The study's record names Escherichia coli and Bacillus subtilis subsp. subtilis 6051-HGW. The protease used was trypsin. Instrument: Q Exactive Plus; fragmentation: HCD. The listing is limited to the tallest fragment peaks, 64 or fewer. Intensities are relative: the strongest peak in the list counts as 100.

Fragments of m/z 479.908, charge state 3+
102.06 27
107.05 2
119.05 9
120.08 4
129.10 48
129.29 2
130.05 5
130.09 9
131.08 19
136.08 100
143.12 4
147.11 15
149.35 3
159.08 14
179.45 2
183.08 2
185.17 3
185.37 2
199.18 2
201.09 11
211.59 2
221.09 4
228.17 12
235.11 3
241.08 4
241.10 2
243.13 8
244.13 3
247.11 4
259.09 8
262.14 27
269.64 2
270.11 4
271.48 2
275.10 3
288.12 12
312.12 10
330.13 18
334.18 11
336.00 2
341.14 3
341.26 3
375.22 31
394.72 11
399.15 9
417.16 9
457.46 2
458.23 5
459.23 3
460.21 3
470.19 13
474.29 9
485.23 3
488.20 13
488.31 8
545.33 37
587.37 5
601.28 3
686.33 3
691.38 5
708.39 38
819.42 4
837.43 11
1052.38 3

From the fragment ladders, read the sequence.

With a charge of 3+, the precursor at m/z 479.908 amounts to 1436.702 Da as a neutral molecule.

Starting from water plus a proton (19.018), the y series reads from the C-terminus:
y1 147.11: +128.09 = K
y2 262.14: +115.03 = D
y3 375.22: +113.08 = L/I
y4 488.31: +113.09 = L/I
y5 545.33: +57.02 = G
y6 708.39: +163.06 = Y
y7 837.43: +129.04 = E
Mass difference, last y ion to MH+: 600.28 = a gap of unknown composition

The b ions, taken from the N-terminus, build up from a proton (1.007):
b2 159.08: +158.07 = possibly A + S, or G + T (order not shown)
b3 288.12: +129.04 = E
b4 417.16: +129.04 = E
b5 488.20: +71.04 = A
b6 601.28: +113.08 = L/I

Combined: [158.07]EEALEYGLLDK. These steps give only the mass of each gap. L is written for L/I.

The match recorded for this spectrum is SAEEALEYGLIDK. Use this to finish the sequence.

SA accounts for the 158.07 gap (calc. 158.069).
Calculated mass 1436.703 Da; observed 1436.702 Da.

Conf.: 99%
Peaks accounted for: 102.06 E immonium | 129.10 y1-18 | 130.09 y1-17 | 131.08 a2 | 136.08 Y immonium | 147.11 y1 | 159.08 b2 | 183.08 AE-18 internal | 201.09 AE internal | 221.09 YG internal | 241.08 EE-18 internal | 243.13 LE internal | 244.13 y2-18 | 259.09 EE internal | 262.14 y2 | 270.11 b3-18 | 288.12 b3 | 312.12 AEE-18 internal | 330.13 AEE internal | 334.18 YGL internal | 375.22 y3 | 399.15 b4-18 | 417.16 b4 | 470.19 b5-18 | 488.20 b5 | 488.31 y4 | 545.33 y5 | 601.28 b6 | 708.39 y6 | 819.42 y7-18 | 837.43 y7